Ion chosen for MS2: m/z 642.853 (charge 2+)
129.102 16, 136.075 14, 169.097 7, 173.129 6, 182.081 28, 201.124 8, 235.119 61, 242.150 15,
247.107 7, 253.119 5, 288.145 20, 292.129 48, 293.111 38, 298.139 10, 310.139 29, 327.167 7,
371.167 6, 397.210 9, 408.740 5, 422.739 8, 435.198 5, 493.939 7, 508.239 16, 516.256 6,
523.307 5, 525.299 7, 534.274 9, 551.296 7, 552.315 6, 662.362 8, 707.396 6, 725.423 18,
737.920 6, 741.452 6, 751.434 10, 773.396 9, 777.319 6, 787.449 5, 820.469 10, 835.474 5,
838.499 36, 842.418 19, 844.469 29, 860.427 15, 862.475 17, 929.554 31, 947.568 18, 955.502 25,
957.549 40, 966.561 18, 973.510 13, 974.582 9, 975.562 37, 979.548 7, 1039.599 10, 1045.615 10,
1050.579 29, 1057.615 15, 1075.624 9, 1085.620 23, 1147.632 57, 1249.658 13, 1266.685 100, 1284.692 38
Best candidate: HPAEVKSLIQY
Certainty: 0.99
Modifications: none | Bonds covered: 9 of 10 | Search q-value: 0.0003 | Source protein: Spatacsin (SPG11, Q96JI7) | Protein's organism: Homo sapiens
Interpreted peaks: {"182.081": "y1", "310.139": "y2", "751.434": "y6", "979.548": "y8", "1050.579": "y9", "1147.632": "y10", "235.119": "b2", "435.198": "b4", "662.362": "b6", "862.475": "b8", "975.562": "b9", "552.315": "b10^2", "292.129": "y2-18", "293.111": "y2-17", "288.145": "b3-18", "516.256": "b5-18", "844.469": "b8-18", "422.739": "b8-18^2", "957.549": "b9-18", "947.568": "a9", "1284.692": "precursor", "169.097": "internal PA", "173.129": "internal SL-28", "201.124": "internal SL", "242.150": "internal IQ", "298.139": "internal PAE", "397.210": "internal PAEV", "525.299": "internal PAEVK", "136.075": "immonium Y"}

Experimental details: Biological source: Homo sapiens. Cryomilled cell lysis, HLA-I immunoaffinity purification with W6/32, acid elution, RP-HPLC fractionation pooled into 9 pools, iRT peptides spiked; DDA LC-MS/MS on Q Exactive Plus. Sample details: strain: C1R.B*35:01; material: B-lymphoblastoid cells; genotype: transfected with HLA-B*35:01; treatment: uninfected; extract: HLA class I peptides immunopurified with W6/32 antibody; fraction: pool 8. Prep note: protease digestion skipped.